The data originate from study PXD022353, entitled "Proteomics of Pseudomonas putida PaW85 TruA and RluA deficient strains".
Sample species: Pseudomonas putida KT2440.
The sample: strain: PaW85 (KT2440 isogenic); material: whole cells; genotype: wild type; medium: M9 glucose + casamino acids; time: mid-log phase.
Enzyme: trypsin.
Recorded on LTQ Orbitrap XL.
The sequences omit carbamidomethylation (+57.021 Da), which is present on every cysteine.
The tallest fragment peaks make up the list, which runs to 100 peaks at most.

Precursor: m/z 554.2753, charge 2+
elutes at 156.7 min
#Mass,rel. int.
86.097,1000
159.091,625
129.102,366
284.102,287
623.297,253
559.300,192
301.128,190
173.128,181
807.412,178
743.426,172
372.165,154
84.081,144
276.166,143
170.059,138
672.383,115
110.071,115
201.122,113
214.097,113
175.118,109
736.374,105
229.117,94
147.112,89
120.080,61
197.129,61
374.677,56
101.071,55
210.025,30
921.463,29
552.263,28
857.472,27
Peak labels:
86.097  imm(L/I)
159.091  imm(W)
175.118  y1
284.102  b2-NH3
301.128  b2
372.165  b3
552.263  y4
559.300  y5-CH4SO
623.297  y5
672.383  y6-CH4SO
736.374  y6
807.412  y7
921.463  y8
Rank 1: WNALAM[Oxidation]VMR
Certainty: toss-up
Lower-ranked matches: WNALAMVM[Oxidation]R (toss-up)
Source protein: Pyruvate dehydrogenase E1 component (aceE, Q88QZ5)
Position in protein: 82-90